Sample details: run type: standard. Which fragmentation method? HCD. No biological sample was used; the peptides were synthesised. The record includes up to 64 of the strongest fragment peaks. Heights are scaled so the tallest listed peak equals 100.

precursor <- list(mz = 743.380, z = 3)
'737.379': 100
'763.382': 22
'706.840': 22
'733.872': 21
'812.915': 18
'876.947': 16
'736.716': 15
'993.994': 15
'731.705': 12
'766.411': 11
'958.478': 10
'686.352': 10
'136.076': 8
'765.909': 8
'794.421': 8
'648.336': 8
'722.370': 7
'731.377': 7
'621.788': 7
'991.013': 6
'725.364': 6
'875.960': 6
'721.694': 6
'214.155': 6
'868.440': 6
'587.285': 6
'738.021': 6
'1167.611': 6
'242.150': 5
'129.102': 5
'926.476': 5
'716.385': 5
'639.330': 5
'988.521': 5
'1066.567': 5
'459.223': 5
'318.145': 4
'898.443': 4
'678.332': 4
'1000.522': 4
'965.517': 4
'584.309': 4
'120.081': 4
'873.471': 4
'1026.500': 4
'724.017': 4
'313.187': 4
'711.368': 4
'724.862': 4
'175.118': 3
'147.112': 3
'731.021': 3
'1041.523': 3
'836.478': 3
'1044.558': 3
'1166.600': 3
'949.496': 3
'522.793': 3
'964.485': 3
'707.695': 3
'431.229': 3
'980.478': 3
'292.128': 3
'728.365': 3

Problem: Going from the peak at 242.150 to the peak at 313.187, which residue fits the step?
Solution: Observed difference: 71.037. Matching residue: alanine (A). Residue mass: 71.037.

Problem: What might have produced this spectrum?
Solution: QLAYQVLGLSEGATNEEIHR
Probability correct: 99%
Also possible: none

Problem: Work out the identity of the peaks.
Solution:
175.118  y(1) +R
898.443  y(7)
1026.500  y(9) +GA
621.788  y(11)^2 +SE
678.332  y(12)^2 +L
706.840  y(13)^2 +G
763.382  y(14)^2 +L
812.915  y(15)^2 +V
876.947  y(16)^2 +Q
958.478  y(17)^2 +Y
993.994  y(18)^2 +A
242.150  b(2) +QL
313.187  b(3) +A
873.471  b(8)
868.440  y(16)-NH3^2
1041.523  y(19)-H2O^2
459.223  b(4)-NH3
587.285  b(5)-NH3
686.352  b(6)-NH3
214.155  a(2)
737.379  p-H2O^3
292.128  int. YQ
136.076  imm. Y

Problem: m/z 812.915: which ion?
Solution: The ion y(15)^2 gives the peak at m/z 812.915; it corresponds to the last 15 residues (VLGLSEGATNEEIHR), charge 2+.

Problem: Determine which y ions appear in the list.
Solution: y1, y7, y9, y11, y12, y13, y14, y15, y16, y17 and y18.

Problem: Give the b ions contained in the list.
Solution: b2, b3 and b8.